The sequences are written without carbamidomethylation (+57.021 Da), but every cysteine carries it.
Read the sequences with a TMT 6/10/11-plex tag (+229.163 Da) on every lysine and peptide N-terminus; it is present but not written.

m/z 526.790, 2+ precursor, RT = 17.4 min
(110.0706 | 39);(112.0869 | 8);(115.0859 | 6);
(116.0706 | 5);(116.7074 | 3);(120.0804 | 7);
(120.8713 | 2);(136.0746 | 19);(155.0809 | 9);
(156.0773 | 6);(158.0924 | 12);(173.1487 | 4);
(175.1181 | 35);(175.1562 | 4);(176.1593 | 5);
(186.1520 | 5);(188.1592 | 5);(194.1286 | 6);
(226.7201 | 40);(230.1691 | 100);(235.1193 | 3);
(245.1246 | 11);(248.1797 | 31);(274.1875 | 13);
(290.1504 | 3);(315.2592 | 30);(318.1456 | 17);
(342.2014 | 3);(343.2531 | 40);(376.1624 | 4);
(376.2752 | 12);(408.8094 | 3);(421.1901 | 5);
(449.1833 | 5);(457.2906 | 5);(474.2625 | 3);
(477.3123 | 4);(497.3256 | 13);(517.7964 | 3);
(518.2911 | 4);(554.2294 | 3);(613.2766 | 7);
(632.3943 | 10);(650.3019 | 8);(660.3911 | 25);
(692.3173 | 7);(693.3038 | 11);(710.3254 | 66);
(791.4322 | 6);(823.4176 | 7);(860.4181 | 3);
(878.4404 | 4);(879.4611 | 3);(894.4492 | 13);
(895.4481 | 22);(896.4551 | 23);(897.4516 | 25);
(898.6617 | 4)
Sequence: LPGYMSR 99%
Calculated monoisotopic mass: 1051.5687 Da
Share of listed intensity explained: 55%
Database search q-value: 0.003
Residues whose order the peaks leave open: none
Peak assignments:
| m/z | ion |
|---|---|
| 175.1181 | y1 |
| 613.2766 | y5 |
| 710.3254 | y6 |
| 343.2531 | b1 |
| 497.3256 | b3 |
| 660.3911 | b4 |
| 791.4322 | b5 |
| 158.0924 | y1-NH3 |
| 245.1246 | y2-NH3 |
| 376.1624 | y3-NH3 |
| 692.3173 | y6-H2O |
| 693.3038 | y6-NH3 |
| 315.2592 | a1 |
| 632.3943 | a4 |
| 318.1456 | int PGY |
| 449.1833 | int PGYM |
| 112.0869 | immonium R-NH3 |
| 136.0746 | immonium Y |
| 230.1691 | intact tag |

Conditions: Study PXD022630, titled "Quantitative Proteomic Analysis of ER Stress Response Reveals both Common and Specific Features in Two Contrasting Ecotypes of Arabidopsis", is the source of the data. Organism(s): Arabidopsis thaliana. Conditions of this sample: material: whole seedlings. The protease used was trypsin. Mass spectrometer: Q Exactive. Fragmentation method: HCD.